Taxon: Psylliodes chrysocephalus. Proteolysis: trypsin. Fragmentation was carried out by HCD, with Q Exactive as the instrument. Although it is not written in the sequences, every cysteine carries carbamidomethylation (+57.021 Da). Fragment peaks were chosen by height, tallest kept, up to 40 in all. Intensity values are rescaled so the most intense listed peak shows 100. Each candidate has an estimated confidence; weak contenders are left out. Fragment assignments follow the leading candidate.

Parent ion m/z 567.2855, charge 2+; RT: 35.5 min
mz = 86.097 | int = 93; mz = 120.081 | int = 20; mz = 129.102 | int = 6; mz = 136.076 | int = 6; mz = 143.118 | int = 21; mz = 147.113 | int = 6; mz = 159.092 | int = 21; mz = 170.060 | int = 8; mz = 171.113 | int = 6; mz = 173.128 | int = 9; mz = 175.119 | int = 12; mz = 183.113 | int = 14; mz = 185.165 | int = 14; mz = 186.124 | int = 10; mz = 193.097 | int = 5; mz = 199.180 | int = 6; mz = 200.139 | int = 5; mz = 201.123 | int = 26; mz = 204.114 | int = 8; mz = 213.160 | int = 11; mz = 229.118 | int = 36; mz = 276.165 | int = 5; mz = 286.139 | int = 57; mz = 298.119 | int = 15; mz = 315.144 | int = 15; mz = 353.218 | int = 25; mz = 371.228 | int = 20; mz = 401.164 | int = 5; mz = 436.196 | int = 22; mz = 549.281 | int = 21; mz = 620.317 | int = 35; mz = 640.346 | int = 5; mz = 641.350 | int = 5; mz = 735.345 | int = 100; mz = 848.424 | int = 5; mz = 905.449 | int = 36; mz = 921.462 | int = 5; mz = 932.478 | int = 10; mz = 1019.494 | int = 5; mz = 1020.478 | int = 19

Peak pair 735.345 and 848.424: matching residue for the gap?
The difference is 113.079, which corresponds to leucine or isoleucine (L/I), residue mass 113.084.

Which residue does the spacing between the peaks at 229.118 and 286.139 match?
A gap of 57.021 fits glycine (G), residue mass 57.021.

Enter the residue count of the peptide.
Length: 10 residues.

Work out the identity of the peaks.
175.119 y1 +R
276.165 y2 +T
436.196 y3 +C
549.281 y4 +I
620.317 y5 +A
735.345 y6 +D
848.424 y7 +I
905.449 y8 +G
1020.478 y9 +D
229.118 b2 +LD
286.139 b3 +G
201.123 a2
143.118 int(GI-CO)
171.113 int(GI)
401.164 int(DGID)
86.097 immonium L/I

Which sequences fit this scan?
LDGIDAICTR
Confidence in the match: 0.99

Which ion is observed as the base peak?
m/z 735.345: y6, the last 6 residues (DAICTR), charge 1+.

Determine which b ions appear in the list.
b2 and b3.